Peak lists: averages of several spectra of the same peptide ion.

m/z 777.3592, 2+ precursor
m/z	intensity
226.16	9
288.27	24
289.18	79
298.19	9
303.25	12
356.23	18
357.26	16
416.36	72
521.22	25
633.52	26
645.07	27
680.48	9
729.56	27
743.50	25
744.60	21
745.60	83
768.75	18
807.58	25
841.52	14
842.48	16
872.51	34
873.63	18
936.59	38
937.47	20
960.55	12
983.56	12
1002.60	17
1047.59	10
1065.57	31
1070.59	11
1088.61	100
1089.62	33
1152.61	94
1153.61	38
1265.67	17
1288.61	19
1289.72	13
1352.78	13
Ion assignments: 289.18 = b(3) | 303.25 = y(2) | 416.36 = y(3) | 633.52 = y(10)++ | 768.75 = precursor-H2O++ | 807.58 = y(6) | 936.59 = y(7) | 937.47 = y(7) iso1 | 1047.59 = y(8)-H2O | 1065.57 = y(8) | 1152.61 = y(9) | 1153.61 = y(9) iso1 | 1265.67 = y(10) | 1352.78 = y(11)
Interpretation: SNSLSEEM[+15.9949]EDLRK - very strong, 99%
Modifications: oxidation on M8
Molecular formula: C61H104N18O27S
Cleavages seen: 8 of 12
Residues the ladder does not order: S1-N2, M8-D10, R12-K13

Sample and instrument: Sample origin: Zea mays. The data were collected using HCD fragmentation. Low-resolution MS/MS; allow 0.5 m/z on fragment masses.